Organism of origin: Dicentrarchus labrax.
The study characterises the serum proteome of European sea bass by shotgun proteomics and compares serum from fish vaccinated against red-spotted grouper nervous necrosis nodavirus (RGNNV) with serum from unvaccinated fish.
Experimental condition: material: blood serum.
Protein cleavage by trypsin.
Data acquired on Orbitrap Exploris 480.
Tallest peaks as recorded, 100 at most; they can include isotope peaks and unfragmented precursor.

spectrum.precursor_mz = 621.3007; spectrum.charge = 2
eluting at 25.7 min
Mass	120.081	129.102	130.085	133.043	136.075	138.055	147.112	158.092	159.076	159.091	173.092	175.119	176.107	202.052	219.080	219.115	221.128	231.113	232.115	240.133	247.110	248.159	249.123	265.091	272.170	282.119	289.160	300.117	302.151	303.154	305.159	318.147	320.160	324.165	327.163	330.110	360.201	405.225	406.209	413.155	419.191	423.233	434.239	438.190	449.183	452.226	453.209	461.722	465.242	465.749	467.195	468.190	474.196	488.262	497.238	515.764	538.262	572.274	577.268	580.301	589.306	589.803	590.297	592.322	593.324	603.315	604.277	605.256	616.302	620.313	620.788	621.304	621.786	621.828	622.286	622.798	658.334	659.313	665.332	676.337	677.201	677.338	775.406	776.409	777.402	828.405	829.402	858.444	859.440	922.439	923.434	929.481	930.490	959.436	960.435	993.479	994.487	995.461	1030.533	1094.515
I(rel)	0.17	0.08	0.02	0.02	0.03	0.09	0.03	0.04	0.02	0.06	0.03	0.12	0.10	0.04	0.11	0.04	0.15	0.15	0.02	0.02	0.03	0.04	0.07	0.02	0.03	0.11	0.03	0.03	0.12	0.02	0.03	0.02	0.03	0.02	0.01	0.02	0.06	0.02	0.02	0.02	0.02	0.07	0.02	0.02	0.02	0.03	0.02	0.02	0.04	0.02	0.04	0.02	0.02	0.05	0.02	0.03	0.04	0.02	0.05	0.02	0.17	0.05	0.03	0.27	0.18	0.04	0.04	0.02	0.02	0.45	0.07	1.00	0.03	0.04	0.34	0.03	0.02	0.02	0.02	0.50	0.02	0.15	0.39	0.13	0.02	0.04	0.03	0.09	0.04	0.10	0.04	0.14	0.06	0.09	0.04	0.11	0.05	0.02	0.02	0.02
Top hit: FTAM(+15.99)VSTQANR
Match confidence: almost certain, 99%
Mods: oxidation on M4 | Neutral mass: 1240.587 Da
Identified fragments:
| m/z | ion |
|---|---|
| 120.081 | Imm-F |
| 158.092 | y1-NH3 |
| 173.092 | TA internal |
| 175.119 | y1 |
| 219.080 | AM(+15.99) internal |
| 219.115 | M(+15.99)V-CO internal |
| 221.128 | a2 |
| 231.113 | b2-H2O |
| 232.115 | b2-H2O iso1 |
| 247.110 | M(+15.99)V internal |
| 249.123 | b2 |
| 289.160 | y2 |
| 302.151 | b3-H2O |
| 303.154 | b3-H2O iso1 |
| 318.147 | AM(+15.99)V internal |
| 320.160 | b3 |
| 360.201 | y3 |
| 449.183 | b4-H2O |
| 453.209 | y8-NH3^2 |
| 461.722 | y8^2 |
| 465.242 | y9-CH4SO^2 |
| 467.195 | b4 |
| 488.262 | y4 |
| 497.238 | y9^2 |
| 572.274 | y5-NH3 |
| 589.306 | y5 |
| 621.304 | precursor^2 |
| 658.334 | y6-H2O |
| 659.313 | y6-NH3 |
| 676.337 | y6 |
| 677.338 | y6 iso1 |
| 775.406 | y7 |
| 776.409 | y7 iso1 |
| 858.444 | y8-CH4SO |
| 859.440 | y8-CH4SO iso1 |
| 922.439 | y8 |
| 923.434 | y8 iso1 |
| 929.481 | y9-CH4SO |
| 930.490 | y9-CH4SO iso1 |
| 993.479 | y9 |
| 994.487 | y9 iso1 |
| 1030.533 | y10-CH4SO |
| 1094.515 | y10 |